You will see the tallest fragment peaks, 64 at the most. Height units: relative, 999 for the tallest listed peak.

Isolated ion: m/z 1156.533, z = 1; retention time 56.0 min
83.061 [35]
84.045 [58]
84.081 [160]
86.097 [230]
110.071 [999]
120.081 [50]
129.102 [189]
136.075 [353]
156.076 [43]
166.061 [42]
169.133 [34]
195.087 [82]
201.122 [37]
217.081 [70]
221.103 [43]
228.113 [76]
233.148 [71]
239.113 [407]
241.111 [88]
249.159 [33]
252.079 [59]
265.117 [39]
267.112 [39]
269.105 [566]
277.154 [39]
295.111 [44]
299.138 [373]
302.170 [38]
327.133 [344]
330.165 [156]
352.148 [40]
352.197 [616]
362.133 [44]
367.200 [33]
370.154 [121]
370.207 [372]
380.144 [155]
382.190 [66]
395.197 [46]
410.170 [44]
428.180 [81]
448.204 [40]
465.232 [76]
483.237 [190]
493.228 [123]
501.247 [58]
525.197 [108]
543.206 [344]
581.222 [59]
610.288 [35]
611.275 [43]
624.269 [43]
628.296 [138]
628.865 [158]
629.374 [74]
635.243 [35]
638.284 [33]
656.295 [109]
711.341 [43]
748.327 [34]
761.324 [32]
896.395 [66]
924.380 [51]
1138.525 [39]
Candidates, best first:
- YYTDIMHTL (almost certain, 99%)
PTMs: none; Chemical formula: C53H77N11O16S; Calculated monoisotopic mass: 1155.5270 Da; Matched intensity: 78%; Bonds covered: 6 of 8; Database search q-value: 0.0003; Protein match: Plexin-B2 (PLXNB2, O15031); Protein positions: 1364-1372; Organism: Homo sapiens; Observed mass: 1155.526 Da
Annotated peaks:
Imm-L/I: 86.097
Imm-H: 110.071
Imm-Y: 136.075
int. TD: 217.081
int. HT-H2O: 221.103
y2+: 233.148
int. HT: 239.113
int. MH-CO: 241.111
int. YT: 265.117
int. MH: 269.105
a2+: 299.138
b2+: 327.133
int. TDI: 330.165
y3-H2O+: 352.197
int. YTD-H2O: 362.133
int. MHT: 370.154
y3+: 370.207
int. YTD: 380.144
int. IMH: 382.190
b3+: 428.180
y4-H2O+: 483.237
int. YTDI: 493.228
y4+: 501.247
b4-H2O+: 525.197
b4+: 543.206
a5+: 628.296
b5-H2O+: 638.284
b5+: 656.295
y6-H2O+: 711.341
a7+: 896.395
b7+: 924.380
parent-H2O+: 1138.525

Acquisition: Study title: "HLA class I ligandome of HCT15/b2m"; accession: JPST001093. The sample was prepared from Homo sapiens. Sample preparation did not include digestion with a protease. Run on Q Exactive.